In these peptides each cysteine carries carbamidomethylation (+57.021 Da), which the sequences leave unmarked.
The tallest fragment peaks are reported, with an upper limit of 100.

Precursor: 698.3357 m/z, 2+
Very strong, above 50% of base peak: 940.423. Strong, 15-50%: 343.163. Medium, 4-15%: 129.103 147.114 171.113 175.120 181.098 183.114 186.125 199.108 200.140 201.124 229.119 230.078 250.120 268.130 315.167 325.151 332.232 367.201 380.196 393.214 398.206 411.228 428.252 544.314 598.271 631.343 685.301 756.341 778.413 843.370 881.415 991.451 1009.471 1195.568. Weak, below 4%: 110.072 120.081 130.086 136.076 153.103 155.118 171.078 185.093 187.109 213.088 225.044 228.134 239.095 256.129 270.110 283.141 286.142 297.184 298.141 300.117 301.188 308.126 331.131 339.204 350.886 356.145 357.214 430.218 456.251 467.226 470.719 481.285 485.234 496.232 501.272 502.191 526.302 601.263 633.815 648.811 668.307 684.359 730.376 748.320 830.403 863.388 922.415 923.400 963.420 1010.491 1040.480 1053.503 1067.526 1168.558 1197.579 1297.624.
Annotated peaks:
immonium Y	136.076
y1	175.120
internal-PS	185.093
internal-NL-CO	200.140
a2	201.124
internal-NL	228.134
b2	229.119
internal-DN	230.078
internal-PSA	256.129
a3	315.167
b3-H2O	325.151
b3	343.163
a4	428.252
b4	456.251
y3	467.226
y8++	470.719
y4	598.271
y5	685.301
y6	756.341
y7	843.370
y8-H2O	922.415
y8-NH3	923.400
y8	940.423
y9	1053.503
Possible identities:
1. LDNLPSASMYER	0.99
Formula: C59H94N16O21S; Error: +4.9 ppm; Intensity explained: 48%; Bonds covered: 9 of 11; Residues whose order the peaks leave open: L1-D2, Y10-E11

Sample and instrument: The specimen is from Homo sapiens. Fragmentation mode: HCD.